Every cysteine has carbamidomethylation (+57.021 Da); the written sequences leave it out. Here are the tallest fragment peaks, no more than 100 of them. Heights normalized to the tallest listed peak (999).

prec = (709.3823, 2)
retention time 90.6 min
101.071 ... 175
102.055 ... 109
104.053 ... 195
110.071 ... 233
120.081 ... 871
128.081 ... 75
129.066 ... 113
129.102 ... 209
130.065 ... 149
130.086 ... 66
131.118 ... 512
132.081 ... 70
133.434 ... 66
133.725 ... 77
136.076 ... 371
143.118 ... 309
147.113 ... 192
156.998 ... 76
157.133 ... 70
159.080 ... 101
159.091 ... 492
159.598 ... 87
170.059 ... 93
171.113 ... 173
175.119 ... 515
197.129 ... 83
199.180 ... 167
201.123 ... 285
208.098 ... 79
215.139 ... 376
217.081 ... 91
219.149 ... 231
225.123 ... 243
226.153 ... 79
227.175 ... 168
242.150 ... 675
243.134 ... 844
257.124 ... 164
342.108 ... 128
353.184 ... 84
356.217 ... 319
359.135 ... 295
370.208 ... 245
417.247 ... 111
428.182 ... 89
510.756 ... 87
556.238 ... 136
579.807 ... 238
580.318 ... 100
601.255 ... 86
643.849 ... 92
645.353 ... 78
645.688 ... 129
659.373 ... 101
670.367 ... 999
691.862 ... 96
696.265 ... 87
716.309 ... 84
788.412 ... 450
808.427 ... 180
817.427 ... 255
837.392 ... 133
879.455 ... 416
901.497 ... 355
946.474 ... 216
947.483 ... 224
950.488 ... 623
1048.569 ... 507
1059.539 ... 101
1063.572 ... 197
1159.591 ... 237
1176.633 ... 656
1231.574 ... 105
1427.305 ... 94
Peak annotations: 175.119 y1; 417.247 y3; 659.373 y5; 788.412 y6; 901.497 y7; 1048.569 y8; 1176.633 y9; 242.150 b2; 370.208 b3; 1159.591 y9-NH3; 579.807 y9-H2O++; 643.849 y10-H2O++; 225.123 b2-NH3; 353.184 b3-NH3; 101.071 Imm-Q; 102.055 Imm-E; 120.081 Imm-F
ID: LQQFIEELLER, probability 0.90
Modified residues: none
Elemental formula: C64H104N16O20
Calculated mass: 1416.7613 Da
Intensity explained: 33%
Bonds covered: 7 of 10
Organism: Mus musculus
Neutral mass: 1416.750 Da
Stretches of unproven order: L1-Q2, E7-L8, L9-E10
Apparently also in the isolation window: LELLAAYEEVIR, charge 2, m/z 709.90; its peaks: 243.134 b2; 356.217 b3; 645.353 y5; 879.455 y7; 950.488 y8; 1063.572 y9

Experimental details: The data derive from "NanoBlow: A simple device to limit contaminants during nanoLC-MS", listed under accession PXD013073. This sample is of Mus musculus origin. Recorded for this sample: material: brain tryptic digest; dose: 100 ng peptide injected. The protease here was trypsin. The peptide ions were fragmented by HCD; the mass spectrometer was Q Exactive.